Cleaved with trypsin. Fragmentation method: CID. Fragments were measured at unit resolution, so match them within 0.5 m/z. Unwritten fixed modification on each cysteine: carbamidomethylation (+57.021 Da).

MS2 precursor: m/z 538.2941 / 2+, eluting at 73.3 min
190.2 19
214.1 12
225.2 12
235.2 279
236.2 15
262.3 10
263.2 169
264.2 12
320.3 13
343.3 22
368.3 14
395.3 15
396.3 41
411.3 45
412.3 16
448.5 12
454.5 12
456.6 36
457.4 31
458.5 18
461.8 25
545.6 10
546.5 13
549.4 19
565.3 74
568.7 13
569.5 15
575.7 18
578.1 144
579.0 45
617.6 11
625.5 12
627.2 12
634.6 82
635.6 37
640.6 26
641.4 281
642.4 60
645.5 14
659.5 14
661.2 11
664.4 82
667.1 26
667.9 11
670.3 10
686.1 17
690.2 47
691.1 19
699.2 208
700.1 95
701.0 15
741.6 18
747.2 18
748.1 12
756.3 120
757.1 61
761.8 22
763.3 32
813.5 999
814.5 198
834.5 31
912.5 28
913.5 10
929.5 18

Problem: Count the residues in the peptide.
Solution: 10 residues in total.

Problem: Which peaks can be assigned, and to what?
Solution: 641.4 is y6 | 756.3 is y7 | 813.5 is y8 | 263.2 is b2 | 235.2 is a2 | 642.4 is y6 13C | 757.1 is y7 13C | 814.5 is y8 13C

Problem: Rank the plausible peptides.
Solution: YVGDPINAVK, 99%

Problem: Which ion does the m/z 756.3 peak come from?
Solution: The annotation at m/z 756.3 is y7, which stands for the last 7 residues (DPINAVK), charge 1+.

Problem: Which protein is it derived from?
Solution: imidazole glycerol-phosphate synthase (hisF, Q6MME3, Bdellovibrio bacteriovorus), residues 28 to 37.